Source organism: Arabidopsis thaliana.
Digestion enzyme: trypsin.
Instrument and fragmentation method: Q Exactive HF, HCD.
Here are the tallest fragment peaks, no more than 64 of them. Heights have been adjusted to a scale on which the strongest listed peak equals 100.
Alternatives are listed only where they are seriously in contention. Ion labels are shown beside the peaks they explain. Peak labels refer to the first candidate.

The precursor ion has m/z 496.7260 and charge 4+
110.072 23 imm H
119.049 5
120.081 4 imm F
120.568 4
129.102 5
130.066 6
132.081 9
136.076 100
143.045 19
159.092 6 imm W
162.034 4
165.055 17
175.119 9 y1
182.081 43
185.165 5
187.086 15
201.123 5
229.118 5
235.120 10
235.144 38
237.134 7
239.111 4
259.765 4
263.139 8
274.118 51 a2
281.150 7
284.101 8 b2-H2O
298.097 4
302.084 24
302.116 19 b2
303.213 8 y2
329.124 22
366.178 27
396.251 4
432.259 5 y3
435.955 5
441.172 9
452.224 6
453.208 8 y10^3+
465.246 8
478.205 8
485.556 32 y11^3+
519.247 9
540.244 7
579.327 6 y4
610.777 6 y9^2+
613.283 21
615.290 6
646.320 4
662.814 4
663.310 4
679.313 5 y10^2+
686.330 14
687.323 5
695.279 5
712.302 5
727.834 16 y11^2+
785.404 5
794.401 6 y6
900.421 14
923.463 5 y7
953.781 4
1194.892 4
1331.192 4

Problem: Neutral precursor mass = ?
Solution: 1982.875 Da, found by subtracting 1.00728 from the m/z and multiplying the difference by 4.

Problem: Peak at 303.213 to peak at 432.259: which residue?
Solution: A difference of 129.046 is observed; it matches glutamate (E), residue mass 129.043.

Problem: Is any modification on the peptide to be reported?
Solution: Yes, the peptide has carbamidomethylation on C7.

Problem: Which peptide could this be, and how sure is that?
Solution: DWLDPHC[+57.0215]HESQFEKR (secure, 99%)

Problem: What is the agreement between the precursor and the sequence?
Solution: The m/z should be 496.7246 in theory, so the error is +2.8 ppm.

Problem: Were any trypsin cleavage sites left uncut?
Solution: 1 skipped, after K14.

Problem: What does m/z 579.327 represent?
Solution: m/z 579.327: y4, the last 4 residues (FEKR), charge 1+.